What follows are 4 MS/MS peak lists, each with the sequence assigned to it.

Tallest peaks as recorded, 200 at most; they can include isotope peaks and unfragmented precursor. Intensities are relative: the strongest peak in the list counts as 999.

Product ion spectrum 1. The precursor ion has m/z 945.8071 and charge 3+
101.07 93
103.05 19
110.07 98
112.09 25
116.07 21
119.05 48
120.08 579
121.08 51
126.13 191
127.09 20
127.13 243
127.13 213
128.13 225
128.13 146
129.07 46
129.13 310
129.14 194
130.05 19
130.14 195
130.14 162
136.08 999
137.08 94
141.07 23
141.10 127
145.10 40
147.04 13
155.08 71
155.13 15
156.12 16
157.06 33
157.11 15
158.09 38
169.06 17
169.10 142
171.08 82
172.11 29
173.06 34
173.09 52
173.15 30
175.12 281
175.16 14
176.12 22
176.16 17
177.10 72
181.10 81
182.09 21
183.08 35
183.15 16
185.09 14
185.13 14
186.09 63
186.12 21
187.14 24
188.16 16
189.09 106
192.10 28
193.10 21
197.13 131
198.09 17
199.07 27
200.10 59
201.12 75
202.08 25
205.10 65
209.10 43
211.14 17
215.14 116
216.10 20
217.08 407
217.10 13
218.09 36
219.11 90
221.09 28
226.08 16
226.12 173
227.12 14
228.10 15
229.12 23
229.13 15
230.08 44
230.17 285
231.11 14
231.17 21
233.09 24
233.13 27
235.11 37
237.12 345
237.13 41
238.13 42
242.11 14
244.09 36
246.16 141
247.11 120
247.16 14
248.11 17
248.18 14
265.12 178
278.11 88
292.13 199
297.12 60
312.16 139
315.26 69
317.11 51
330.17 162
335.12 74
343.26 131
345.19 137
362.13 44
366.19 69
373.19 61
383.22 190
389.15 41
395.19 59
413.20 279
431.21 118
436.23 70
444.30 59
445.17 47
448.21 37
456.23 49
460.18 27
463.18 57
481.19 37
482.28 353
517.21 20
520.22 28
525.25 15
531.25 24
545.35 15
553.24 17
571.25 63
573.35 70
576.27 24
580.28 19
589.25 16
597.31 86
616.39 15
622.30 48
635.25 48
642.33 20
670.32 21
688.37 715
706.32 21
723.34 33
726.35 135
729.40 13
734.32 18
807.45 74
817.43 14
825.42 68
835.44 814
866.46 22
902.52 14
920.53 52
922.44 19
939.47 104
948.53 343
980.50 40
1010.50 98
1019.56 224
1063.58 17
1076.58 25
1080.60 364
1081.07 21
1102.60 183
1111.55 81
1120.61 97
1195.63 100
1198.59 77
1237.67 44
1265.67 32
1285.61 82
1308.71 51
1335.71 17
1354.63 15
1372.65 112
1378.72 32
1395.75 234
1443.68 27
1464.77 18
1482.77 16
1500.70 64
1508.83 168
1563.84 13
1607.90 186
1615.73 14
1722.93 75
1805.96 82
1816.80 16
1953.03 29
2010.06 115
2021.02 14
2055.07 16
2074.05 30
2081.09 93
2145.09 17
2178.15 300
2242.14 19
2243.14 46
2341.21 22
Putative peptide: TDITYPAGFM(+15.99)DVISIDK(+229.16)TGENFR - 95%
Precursor error: -0.2 ppm
Protein match: Small ribosomal subunit protein eS4, X isoform (RPS4X, P62701)
Precursor neutral mass: 2834.399 Da
Annotation: 112.09 (Imm-R-NH3) | 120.08 (Imm-F) | 121.08 (Imm-F M+1) | 126.13 (reporter) | 127.13 (reporter) | 127.13 (reporter) | 128.13 (reporter) | 128.13 (reporter) | 129.13 (reporter) | 129.14 (reporter) | 130.14 (reporter) | 130.14 (reporter) | 136.08 (Imm-Y) | 137.08 (Imm-Y M+1) | 157.11 (y1-H2O) | 158.09 (y1-NH3) | 175.12 (y1) | 176.12 (y1 M+1) | 189.09 (a2) | 199.07 (b2-H2O) | 217.08 (b2) | 218.09 (b2 M+1) | 226.12 (int PAG) | 227.12 (int PAG M+1) | 230.17 (intact tag) | 231.17 (intact tag M+1) | 312.16 (b3-H2O) | 330.17 (b3) | 373.19 (int PAGF) | 413.20 (b4-H2O) | 431.21 (b4) | 436.23 (y3) | 520.22 (int PAGFM(+15.99)) | 576.27 (b5-H2O) | 622.30 (y5) | 635.25 (int PAGFM(+15.99)D) | 706.32 (y6-NH3) | 723.34 (y6) | 1063.58 (y7-NH3) | 1080.60 (y7) | 1195.63 (y8) | 1308.71 (y9) | 1378.72 (y10-NH3) | 1395.75 (y10) | 1508.83 (y11) | 1607.90 (y12) | 1722.93 (y13) | 1805.96 (y14-CH4SO) | 1953.03 (y15-CH4SO) | 2010.06 (y16-CH4SO) | 2074.05 (y16) | 2081.09 (y17-CH4SO) | 2145.09 (y17) | 2178.15 (y18-CH4SO) | 2242.14 (y18) | 2243.14 (y18 M+1) | 2341.21 (y19-CH4SO)

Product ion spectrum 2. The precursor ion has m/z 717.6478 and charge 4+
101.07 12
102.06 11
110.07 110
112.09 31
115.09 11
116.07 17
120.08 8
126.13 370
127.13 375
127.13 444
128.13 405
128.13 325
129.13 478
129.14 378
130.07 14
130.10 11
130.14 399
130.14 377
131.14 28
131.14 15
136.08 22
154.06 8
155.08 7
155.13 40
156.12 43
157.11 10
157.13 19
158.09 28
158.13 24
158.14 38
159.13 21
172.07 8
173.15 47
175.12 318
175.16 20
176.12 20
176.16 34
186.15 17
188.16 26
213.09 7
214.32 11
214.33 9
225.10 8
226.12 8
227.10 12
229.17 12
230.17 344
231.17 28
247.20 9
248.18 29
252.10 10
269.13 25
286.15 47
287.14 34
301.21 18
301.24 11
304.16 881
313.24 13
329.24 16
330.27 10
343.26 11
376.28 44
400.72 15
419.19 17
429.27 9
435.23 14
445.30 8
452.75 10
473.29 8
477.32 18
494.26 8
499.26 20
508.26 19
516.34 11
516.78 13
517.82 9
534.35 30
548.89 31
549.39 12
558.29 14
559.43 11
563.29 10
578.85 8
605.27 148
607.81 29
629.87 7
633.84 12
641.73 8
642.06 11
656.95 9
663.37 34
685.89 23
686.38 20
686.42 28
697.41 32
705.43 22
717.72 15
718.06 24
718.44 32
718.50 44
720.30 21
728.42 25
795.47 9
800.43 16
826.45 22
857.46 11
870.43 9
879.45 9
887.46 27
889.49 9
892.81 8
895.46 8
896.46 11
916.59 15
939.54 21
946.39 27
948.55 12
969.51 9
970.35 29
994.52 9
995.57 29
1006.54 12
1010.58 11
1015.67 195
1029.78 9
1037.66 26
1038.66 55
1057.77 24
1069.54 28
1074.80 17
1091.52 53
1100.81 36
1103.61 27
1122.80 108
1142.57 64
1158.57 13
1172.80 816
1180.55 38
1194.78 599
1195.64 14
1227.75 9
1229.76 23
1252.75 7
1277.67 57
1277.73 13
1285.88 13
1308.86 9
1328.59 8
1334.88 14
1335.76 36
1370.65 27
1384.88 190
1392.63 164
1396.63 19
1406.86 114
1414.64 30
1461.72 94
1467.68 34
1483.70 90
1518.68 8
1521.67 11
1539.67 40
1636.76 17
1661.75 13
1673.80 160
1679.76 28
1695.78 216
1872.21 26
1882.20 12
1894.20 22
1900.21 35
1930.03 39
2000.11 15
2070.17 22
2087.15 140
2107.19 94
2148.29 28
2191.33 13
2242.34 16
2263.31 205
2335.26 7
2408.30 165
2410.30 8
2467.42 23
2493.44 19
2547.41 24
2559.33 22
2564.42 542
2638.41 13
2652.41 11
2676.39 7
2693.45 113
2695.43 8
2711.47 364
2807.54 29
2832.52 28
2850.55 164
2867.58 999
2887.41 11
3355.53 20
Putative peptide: (+229.16)-K(+229.16)IK(+229.16)DPDASK(+229.16)PEDWDER + a sodium ion in place of a proton (+21.982 Da) (site open) - 90%
Protein match: Calreticulin (CALR, P27797)
Precursor neutral mass: 2866.562 Da
Annotation: 102.06 (Imm-E) | 112.09 (Imm-R-NH3) | 126.13 (reporter) | 127.13 (reporter) | 127.13 (reporter) | 128.13 (reporter) | 128.13 (reporter) | 129.13 (reporter) | 129.14 (reporter) | 130.14 (reporter) | 130.14 (reporter) | 131.14 (reporter) | 131.14 (reporter) | 157.11 (y1-H2O) | 158.09 (y1-NH3) | 175.12 (y1) | 176.12 (y1 M+1) | 230.17 (intact tag) | 231.17 (intact tag M+1) | 286.15 (y2-H2O) | 287.14 (y2-NH3) | 304.16 (y2) | 419.19 (y3) | 516.34 (int ASK(+229.16)) | 559.43 (a1) | 605.27 (y4) | 720.30 (y5) | 728.42 (int PDASK(+229.16)) | 1029.78 (a3) | 1057.77 (b3) | 1172.80 (b4) | 1384.88 (b6) | 1483.70 (y10) | 1695.78 (y12) | 1872.21 (a9) | 1882.20 (b9-H2O) | 1900.21 (b9) | 2148.29 (b11) | 2263.31 (b12) | 2547.41 (b14-NH3) | 2564.42 (b14) | 2693.45 (b15) | 2867.58 (prec)

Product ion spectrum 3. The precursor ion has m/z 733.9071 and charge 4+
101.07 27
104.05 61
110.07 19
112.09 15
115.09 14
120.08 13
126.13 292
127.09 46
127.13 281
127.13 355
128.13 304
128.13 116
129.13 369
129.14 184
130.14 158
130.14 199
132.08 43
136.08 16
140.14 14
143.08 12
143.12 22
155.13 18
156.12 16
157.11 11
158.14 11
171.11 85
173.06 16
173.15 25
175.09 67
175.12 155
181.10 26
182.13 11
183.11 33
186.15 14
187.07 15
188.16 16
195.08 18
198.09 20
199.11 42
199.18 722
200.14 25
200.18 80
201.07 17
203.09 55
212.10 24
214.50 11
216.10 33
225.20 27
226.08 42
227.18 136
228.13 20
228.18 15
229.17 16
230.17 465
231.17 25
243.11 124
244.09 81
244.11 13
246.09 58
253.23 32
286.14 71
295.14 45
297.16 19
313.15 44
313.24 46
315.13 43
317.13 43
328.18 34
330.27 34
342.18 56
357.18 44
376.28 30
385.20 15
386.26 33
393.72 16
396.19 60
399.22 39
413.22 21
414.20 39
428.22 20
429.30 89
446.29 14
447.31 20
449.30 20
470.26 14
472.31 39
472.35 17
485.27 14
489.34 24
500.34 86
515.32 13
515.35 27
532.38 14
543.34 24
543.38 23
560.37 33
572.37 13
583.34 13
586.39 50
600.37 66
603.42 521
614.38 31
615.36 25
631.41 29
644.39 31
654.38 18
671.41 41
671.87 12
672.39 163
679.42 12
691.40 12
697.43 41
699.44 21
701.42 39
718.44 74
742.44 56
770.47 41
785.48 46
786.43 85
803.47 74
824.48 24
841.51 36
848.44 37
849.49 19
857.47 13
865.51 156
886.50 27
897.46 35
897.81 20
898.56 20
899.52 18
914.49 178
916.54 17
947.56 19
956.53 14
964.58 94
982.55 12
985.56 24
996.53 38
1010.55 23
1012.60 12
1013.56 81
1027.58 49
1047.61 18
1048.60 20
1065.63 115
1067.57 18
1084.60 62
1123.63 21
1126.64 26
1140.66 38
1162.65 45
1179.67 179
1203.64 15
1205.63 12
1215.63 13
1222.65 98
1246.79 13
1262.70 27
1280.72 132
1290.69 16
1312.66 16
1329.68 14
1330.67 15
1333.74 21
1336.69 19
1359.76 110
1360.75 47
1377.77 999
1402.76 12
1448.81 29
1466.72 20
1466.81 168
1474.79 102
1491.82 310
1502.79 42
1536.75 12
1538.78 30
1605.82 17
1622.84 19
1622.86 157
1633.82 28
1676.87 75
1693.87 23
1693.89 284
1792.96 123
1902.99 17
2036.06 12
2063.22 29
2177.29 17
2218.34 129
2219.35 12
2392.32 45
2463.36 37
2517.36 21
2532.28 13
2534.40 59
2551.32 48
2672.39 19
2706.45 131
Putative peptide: LIGDAAK(+229.16)NQVAMNPTNTVFDAK(+229.16)R - 99%
Precursor error: -0.4 ppm
Protein match: Heat shock cognate 71 kDa protein (HSPA8, P11142)
Precursor neutral mass: 2931.599 Da
Annotation: 101.07 (Imm-Q) | 104.05 (Imm-M) | 112.09 (Imm-R-NH3) | 115.09 (int AA-CO) | 120.08 (Imm-F) | 126.13 (reporter) | 127.13 (reporter) | 127.13 (reporter) | 128.13 (reporter) | 128.13 (reporter) | 129.13 (reporter) | 129.14 (reporter) | 130.14 (reporter) | 130.14 (reporter) | 143.08 (int AA) | 143.12 (int IG-CO) | 157.11 (y1-H2O) | 171.11 (int IG) | 173.06 (int GD) | 175.09 (int AM-CO) | 175.12 (y1) | 181.10 (int PT-H2O) | 187.07 (int DA) | 198.09 (int TN-H2O) | 199.11 (int PT) | 199.18 (a2) | 200.14 (int QV-CO) | 200.18 (a2 M+1) | 203.09 (int AM) | 212.10 (int NP) | 216.10 (int TN) | 227.18 (b2) | 228.13 (int QV) | 228.18 (b2 M+1) | 230.17 (intact tag) | 231.17 (intact tag M+1) | 243.11 (int NQ) | 244.09 (int GDA) | 244.11 (int NQ M+1) | 246.09 (int MN) | 286.14 (int IGD) | 295.14 (int NPT-H2O) | 313.15 (int NPT) | 315.13 (int GDAA) | 317.13 (int AMN) | 342.18 (int NQV) | 357.18 (int IGDA) | 399.22 (b4) | 413.22 (int NQVA) | 414.20 (int PTNT) | 429.30 (int AK(+229.16)) | 470.26 (b5) | 472.31 (int K(+229.16)N) | 500.34 (int AAK(+229.16)) | 515.35 (y2-NH3) | 532.38 (y2) | 543.34 (int AK(+229.16)N) | 586.39 (y3-NH3) | 600.37 (int K(+229.16)NQ) | 603.42 (y3) | 614.38 (int AAK(+229.16)N) | 615.36 (int DAAK(+229.16)) | 671.41 (int AK(+229.16)NQ) | 691.40 (int FDAK(+229.16)) | 699.44 (int K(+229.16)NQV) | 701.42 (y4-NH3) | 718.44 (y4) | 865.51 (y5) | 898.56 (b7) | 947.56 (y6-NH3) | 964.58 (y6) | 1012.60 (b8) | 1047.61 (y7-H2O) | 1048.60 (y7-NH3) | 1065.63 (y7) | 1123.63 (b9-NH3) | 1140.66 (b9) | 1162.65 (y8-NH3) | 1179.67 (y8) | 1262.70 (y9-H2O) | 1280.72 (y9) | 1359.76 (y10-H2O) | 1377.77 (y10) | 1466.81 (prec(2+)) | 1474.79 (y11-NH3) | 1491.82 (y11) | 1605.82 (y12-NH3) | 1622.86 (y12) | 1676.87 (y13-NH3) | 1693.89 (y13) | 1792.96 (y14) | 2392.32 (y17) | 2463.36 (y18) | 2517.36 (y19-NH3) | 2534.40 (y19) | 2706.45 (y21)

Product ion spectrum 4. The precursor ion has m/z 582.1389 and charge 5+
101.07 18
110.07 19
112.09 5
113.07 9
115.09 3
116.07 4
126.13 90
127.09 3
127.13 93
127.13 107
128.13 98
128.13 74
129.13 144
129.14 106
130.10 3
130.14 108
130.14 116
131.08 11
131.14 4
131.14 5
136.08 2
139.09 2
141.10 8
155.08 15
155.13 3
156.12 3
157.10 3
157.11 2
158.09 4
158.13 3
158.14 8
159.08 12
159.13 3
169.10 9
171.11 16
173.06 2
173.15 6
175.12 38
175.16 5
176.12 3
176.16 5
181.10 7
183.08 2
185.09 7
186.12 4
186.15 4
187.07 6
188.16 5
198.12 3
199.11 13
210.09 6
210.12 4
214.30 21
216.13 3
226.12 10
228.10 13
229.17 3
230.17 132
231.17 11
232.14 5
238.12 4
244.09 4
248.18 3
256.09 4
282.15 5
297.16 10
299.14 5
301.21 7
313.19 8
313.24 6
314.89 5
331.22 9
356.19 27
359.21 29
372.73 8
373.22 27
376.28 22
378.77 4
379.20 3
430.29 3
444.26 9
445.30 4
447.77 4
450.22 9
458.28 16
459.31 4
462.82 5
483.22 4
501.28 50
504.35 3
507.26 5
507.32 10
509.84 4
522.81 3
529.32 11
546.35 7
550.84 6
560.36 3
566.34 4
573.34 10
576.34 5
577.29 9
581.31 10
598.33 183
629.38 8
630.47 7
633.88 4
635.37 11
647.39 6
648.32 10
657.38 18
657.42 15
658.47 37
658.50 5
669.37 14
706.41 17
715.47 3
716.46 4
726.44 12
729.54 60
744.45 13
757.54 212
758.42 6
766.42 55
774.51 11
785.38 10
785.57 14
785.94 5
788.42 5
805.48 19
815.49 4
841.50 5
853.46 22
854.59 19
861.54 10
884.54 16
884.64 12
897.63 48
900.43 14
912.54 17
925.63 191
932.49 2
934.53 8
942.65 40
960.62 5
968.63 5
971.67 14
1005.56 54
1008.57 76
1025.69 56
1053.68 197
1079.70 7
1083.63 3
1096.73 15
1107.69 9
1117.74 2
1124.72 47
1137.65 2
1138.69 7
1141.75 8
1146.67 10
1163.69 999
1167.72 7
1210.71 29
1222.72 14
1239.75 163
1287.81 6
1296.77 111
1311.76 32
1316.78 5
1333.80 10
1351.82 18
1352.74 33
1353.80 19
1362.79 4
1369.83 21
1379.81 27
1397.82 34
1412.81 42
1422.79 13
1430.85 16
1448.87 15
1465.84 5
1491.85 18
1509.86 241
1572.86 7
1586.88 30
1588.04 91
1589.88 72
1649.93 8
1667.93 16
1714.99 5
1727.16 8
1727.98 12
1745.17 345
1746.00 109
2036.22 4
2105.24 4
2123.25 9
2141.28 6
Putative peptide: (+229.16)-AK(+229.16)VPAQAN(+0.98)GTPTTK(+229.16)SPAPGAPTR - 99%
Precursor error: -0.4 ppm
Protein match: Myb-binding protein 1A (MYBBP1A, Q9BQG0)
Precursor neutral mass: 2905.658 Da
Annotation: 101.07 (Imm-Q) | 112.09 (Imm-R-NH3) | 126.13 (reporter) | 127.09 (int PG-CO) | 127.13 (reporter) | 127.13 (reporter) | 128.13 (reporter) | 128.13 (reporter) | 129.13 (reporter) | 129.14 (reporter) | 130.14 (reporter) | 130.14 (reporter) | 131.08 (int GT-CO) | 131.14 (reporter) | 131.14 (reporter) | 141.10 (int PA-CO) | 155.08 (int PG) | 157.10 (int SP-CO) | 157.11 (y1-H2O) | 158.09 (y1-NH3) | 159.08 (int GT) | 169.10 (int PA) | 171.11 (int TP-CO) | 173.06 (int N(+0.98)G) | 175.12 (y1) | 176.12 (y1 M+1) | 181.10 (int TP-H2O) | 185.09 (int SP) | 187.07 (int AN(+0.98)) | 199.11 (int TP) | 226.12 (int APG) | 230.17 (intact tag) | 231.17 (intact tag M+1) | 244.09 (int AN(+0.98)G) | 297.16 (int PAQ) | 301.21 (b1) | 356.19 (y3-NH3) | 373.22 (y3) | 444.26 (y4) | 445.30 (int K(+229.16)S) | 459.31 (int TK(+229.16)) | 483.22 (int PAQAN(+0.98)) | 501.28 (y5) | 546.35 (int TK(+229.16)S) | 560.36 (int TTK(+229.16)) | 598.33 (y6) | 630.47 (a2) | 647.39 (int TTK(+229.16)S) | 657.42 (int PTTK(+229.16)) | 658.47 (b2) | 669.37 (y7) | 729.54 (a3) | 744.45 (int PTTK(+229.16)S) | 757.54 (b3) | 766.42 (y8) | 841.50 (int PTTK(+229.16)SP) | 853.46 (y9) | 854.59 (b4) | 897.63 (a5) | 925.63 (b5) | 1025.69 (a6) | 1053.68 (b6) | 1096.73 (a7) | 1107.69 (b7-NH3) | 1124.72 (b7) | 1146.67 (b17-NH3(2+)) | 1210.71 (y10) | 1222.72 (b8-NH3) | 1239.75 (b8) | 1296.77 (b9) | 1311.76 (y11) | 1369.83 (a10) | 1379.81 (b10-H2O) | 1397.82 (b10) | 1412.81 (y12) | 1491.85 (y13-H2O) | 1509.86 (y13) | 1649.93 (y15-H2O) | 1667.93 (y15) | 2036.22 (b14-H2O) | 2123.25 (b15-H2O) | 2141.28 (b15)

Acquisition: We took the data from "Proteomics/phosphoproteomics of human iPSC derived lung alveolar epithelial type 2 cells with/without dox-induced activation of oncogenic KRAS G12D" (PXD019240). The specimen is from Homo sapiens. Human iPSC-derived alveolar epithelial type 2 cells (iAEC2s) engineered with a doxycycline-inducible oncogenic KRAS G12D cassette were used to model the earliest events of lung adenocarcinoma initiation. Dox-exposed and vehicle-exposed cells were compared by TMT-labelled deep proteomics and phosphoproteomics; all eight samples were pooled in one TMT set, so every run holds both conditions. The proteins were cleaved with trypsin. Instrument = Q Exactive HF-X. Note that fragments of known charge are reported as if singly charged.